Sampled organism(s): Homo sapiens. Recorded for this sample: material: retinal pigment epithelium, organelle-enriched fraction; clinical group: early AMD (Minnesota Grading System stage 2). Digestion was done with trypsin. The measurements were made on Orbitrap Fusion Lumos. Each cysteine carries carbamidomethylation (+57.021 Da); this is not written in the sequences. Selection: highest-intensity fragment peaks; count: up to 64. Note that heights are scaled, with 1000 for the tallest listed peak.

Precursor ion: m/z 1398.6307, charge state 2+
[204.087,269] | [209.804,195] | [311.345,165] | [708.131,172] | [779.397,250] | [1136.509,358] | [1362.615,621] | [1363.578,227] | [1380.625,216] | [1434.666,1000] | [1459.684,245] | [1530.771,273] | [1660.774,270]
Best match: RPPEPTTPWQEDPEPEDENLYEK
Estimated confidence: 0.60
Matched peaks:
[204.087,269] <?> | [209.804,195] <?> | [311.345,165] <?> | [708.131,172] <?> | [779.397,250] <b7> | [1136.509,358] <y9> | [1362.615,621] <y11> | [1363.578,227] <?> | [1380.625,216] <?> | [1434.666,1000] <b12> | [1459.684,245] <?> | [1530.771,273] <?> | [1660.774,270] <b14>